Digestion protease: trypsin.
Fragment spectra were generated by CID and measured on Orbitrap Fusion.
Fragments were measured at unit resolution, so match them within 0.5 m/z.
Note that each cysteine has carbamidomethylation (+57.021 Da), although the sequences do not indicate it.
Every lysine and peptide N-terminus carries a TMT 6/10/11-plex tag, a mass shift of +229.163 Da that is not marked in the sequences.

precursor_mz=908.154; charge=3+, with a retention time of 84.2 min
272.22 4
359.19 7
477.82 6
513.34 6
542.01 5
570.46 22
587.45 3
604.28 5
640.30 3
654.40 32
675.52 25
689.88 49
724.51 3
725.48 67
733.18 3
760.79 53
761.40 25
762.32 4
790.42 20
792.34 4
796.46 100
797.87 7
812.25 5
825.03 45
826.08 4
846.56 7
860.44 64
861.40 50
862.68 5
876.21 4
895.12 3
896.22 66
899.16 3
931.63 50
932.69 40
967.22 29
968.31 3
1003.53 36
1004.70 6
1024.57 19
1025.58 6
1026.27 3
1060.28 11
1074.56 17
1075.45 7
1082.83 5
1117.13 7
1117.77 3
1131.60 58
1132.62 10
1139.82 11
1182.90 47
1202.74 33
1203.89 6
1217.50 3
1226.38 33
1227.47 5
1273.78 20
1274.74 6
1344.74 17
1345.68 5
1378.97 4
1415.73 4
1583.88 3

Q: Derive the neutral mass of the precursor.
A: The expression (m/z − 1.00728) × 3 evaluates to 2721.440 Da.

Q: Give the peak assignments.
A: [(272.22, "y2"), (359.19, "y3"), (477.82, "b6^2"), (513.34, "b7^2"), (542.01, "b8^2"), (570.46, "b9^2"), (587.45, "b1"), (604.28, "y5"), (654.40, "b11^2"), (675.52, "y6"), (689.88, "b12^2"), (724.51, "b3-NH3"), (725.48, "b13^2"), (760.79, "b14^2"), (790.42, "y7"), (792.34, "y18^2"), (796.46, "b15^2"), (825.03, "b16^2"), (860.44, "b17^2"), (896.22, "b18^2"), (931.63, "b19^2"), (967.22, "b20^2"), (1003.53, "y10"), (1004.70, "y10 isotope"), (1024.57, "b21^2"), (1060.28, "b22^2"), (1074.56, "y11"), (1075.45, "y11 isotope"), (1082.83, "b8"), (1117.13, "b23^2"), (1131.60, "y12"), (1132.62, "y12 isotope"), (1139.82, "b9"), (1182.90, "b24^2"), (1202.74, "y13"), (1203.89, "y13 isotope"), (1226.38, "b25^2"), (1273.78, "y14"), (1344.74, "y15"), (1345.68, "y15 isotope"), (1378.97, "b12"), (1415.73, "y16"), (1583.88, "y18")]

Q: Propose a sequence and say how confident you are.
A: KGPAAAAGGPAAAAAGAAAADANMSPR, confident